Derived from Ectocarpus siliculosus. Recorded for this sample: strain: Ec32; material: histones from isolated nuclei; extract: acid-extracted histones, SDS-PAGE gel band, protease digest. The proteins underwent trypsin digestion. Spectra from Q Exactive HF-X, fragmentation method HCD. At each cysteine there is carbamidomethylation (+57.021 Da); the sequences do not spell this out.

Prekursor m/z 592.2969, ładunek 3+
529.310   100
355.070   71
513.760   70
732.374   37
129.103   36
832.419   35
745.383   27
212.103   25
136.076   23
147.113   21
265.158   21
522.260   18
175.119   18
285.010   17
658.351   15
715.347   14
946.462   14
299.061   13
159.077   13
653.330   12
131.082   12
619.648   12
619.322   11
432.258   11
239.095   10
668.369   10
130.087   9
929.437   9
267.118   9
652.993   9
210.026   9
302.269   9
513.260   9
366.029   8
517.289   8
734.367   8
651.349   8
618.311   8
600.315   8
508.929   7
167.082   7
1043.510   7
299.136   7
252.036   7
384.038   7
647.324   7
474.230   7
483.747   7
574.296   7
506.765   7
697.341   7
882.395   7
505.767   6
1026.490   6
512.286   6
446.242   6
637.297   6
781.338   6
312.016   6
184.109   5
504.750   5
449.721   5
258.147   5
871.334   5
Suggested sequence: KM(+15.99)LGATNPNSSEPGSLR (99%)
PTMs: oxidation on M2; Share of listed intensity explained: 42%; Protein: nucleoside-diphosphate kinase (Esi_0101_0041, D7FGR6); Protein positions: 172-188; Residues whose order the peaks leave open: K1-G4, T6-N7, G14-L16
Identified fragments: 175.119 [y1]; 258.147 [internal GSL]; 265.158 [y5^2]; 299.136 [internal PNS]; 432.258 [y4]; 446.242 [b4]; 512.286 [y5-NH3]; 513.260 [y10-H2O^2]; 517.289 [b5]; 522.260 [y10^2]; 529.310 [y5]; 600.315 [b6-H2O]; 658.351 [y6]; 668.369 [b7-CH4SO]; 715.347 [b7-NH3]; 732.374 [b7]; 745.383 [y7]; 832.419 [y8]; 929.437 [y9-NH3]; 946.462 [y9]; 1026.490 [y10-NH3]; 1043.510 [y10]